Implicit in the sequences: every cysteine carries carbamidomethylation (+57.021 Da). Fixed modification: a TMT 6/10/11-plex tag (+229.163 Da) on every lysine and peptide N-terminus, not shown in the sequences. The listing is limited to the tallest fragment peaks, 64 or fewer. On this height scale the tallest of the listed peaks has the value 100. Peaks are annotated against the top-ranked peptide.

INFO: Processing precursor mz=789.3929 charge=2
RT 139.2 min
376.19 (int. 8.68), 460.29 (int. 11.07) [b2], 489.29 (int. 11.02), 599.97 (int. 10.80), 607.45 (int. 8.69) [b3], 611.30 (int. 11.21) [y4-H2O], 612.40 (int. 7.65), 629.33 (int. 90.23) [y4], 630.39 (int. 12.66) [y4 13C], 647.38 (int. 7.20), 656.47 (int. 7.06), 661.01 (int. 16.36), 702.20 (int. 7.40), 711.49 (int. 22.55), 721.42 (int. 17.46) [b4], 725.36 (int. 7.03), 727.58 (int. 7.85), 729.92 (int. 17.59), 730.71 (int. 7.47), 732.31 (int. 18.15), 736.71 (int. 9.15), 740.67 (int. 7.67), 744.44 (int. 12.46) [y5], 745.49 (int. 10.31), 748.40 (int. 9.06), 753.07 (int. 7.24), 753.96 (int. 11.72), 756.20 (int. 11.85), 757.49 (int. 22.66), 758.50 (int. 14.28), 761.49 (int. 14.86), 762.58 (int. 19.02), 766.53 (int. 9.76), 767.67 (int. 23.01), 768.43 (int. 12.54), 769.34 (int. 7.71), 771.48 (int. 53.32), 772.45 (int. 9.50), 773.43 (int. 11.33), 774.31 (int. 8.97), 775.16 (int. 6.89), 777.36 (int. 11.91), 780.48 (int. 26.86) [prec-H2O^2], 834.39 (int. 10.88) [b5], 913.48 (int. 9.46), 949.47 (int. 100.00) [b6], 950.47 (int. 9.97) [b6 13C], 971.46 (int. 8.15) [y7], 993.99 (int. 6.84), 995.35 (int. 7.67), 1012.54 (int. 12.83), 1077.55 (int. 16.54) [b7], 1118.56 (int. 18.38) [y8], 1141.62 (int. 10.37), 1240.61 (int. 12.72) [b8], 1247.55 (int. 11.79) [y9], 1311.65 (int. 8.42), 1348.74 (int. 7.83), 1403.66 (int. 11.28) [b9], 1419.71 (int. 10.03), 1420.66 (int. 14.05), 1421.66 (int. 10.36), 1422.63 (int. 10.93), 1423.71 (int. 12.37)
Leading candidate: TEFNLN[+0.9840]QYYR
ID confidence: 99%
Not ruled out: none
Calculated monoisotopic mass: 1576.7725 Da
Error: -0.8 ppm
Matched intensity: 41%
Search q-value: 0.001
Source protein: Collagen alpha-1(XII) chain (Col12a1, Q60847)
Residues: 190-199
Protein's organism: Mus musculus
Residues whose order the peaks leave open: none

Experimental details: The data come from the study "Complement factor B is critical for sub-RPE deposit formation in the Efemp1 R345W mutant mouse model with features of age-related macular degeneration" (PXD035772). The sample was prepared from Mus musculus. Proteolysis was carried out with trypsin. Spectra were acquired by CID fragmentation; the instrument was Orbitrap Fusion Lumos. Expect fragment mass errors of up to 0.5 m/z.